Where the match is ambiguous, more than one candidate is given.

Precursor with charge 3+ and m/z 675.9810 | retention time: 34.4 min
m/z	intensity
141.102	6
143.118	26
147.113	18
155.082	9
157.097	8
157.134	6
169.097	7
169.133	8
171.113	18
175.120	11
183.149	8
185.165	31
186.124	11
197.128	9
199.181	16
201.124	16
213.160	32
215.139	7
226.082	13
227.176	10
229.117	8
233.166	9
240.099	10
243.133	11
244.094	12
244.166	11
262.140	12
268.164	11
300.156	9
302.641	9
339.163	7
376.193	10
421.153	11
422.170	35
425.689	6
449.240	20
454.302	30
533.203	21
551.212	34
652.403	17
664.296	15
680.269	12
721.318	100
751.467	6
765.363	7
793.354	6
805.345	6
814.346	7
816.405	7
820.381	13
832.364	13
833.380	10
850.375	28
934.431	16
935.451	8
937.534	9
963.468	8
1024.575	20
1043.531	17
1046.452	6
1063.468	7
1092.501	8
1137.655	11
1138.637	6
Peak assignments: [(147.11, "y1"), (262.14, "y2"), (422.17, "y3"), (551.21, "y4"), (664.30, "y5"), (721.32, "y6"), (820.38, "y7"), (934.43, "y8"), (1063.47, "y9"), (421.15, "b3"), (680.27, "b6"), (793.35, "b7"), (850.38, "b8"), (963.47, "b9"), (1092.50, "b10"), (533.20, "y4-18"), (1046.45, "y9-17"), (832.36, "b8-18"), (765.36, "a7"), (143.12, "int(GL-28)"), (157.10, "int(VG)"), (171.11, "int(GL)"), (215.14, "int(LE-28)"), (226.08, "int(EN-18)"), (243.13, "int(LE)"), (244.09, "int(EN)"), (300.16, "int(GLE)")]
Sequence: C(cam)PYTTGLGLENVGIEC(cam)DK (prob. 99%)
Chemical formula: C85H136N22O31S2
Mass error: +1.4 ppm
Matched intensity: 52%
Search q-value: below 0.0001
From protein: Dihydrolipoyl dehydrogenase (EmuJ_000870200, A0A068Y997)
Location: 301-318
Species: Echinococcus multilocularis
Order not fixed by the main ion series: C1-Y3, T4-G6

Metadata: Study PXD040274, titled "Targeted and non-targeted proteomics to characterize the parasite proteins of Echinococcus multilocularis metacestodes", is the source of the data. The sample derives from Echinococcus multilocularis. Experimental condition: material: metacestode vesicle tissue; method: nanoLC C18, Q Exactive, data-dependent label-free. Enzyme: trypsin. Fragmented using HCD.